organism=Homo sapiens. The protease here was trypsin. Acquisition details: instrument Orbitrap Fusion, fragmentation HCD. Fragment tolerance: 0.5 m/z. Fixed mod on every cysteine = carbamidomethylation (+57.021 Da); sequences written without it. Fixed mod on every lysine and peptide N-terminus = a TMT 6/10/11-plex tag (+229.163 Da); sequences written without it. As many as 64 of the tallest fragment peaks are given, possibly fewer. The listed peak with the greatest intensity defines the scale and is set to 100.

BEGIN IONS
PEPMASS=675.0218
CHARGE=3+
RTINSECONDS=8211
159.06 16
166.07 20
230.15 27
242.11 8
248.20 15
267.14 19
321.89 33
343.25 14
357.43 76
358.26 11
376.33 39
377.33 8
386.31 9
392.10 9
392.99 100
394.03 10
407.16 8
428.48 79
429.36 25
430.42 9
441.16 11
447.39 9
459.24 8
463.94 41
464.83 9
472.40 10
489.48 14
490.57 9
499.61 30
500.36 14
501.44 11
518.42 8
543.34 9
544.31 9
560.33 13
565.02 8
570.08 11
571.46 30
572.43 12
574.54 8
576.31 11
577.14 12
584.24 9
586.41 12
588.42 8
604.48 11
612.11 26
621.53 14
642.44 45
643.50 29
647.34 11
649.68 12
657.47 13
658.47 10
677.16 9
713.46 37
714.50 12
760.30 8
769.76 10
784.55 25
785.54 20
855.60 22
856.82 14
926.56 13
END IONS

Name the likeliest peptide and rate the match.
QAAAAAAAAAATAAWTGTTF 99%

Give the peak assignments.
| m/z | ion |
|---|---|
| 159.06 | imm W |
| 166.07 | y1 |
| 267.14 | y2 |
| 321.89 | b5²⁺ |
| 357.43 | b6²⁺ |
| 392.99 | b7²⁺ |
| 428.48 | b8²⁺ |
| 463.94 | b9²⁺ |
| 472.40 | a3 |
| 499.61 | b10²⁺ |
| 500.36 | b3 |
| 571.46 | b4 |
| 572.43 | b4+i |
| 642.44 | b5 |
| 713.46 | b6 |
| 714.50 | b6+i |
| 784.55 | b7 |
| 855.60 | b8 |
| 926.56 | b9 |

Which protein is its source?
Zinc finger RNA-binding protein (ZFR, Q96KR1), residues 289 to 308.

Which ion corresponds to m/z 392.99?
m/z 392.99 represents b7²⁺, namely the first 7 residues (QAAAAAA), charge 2+.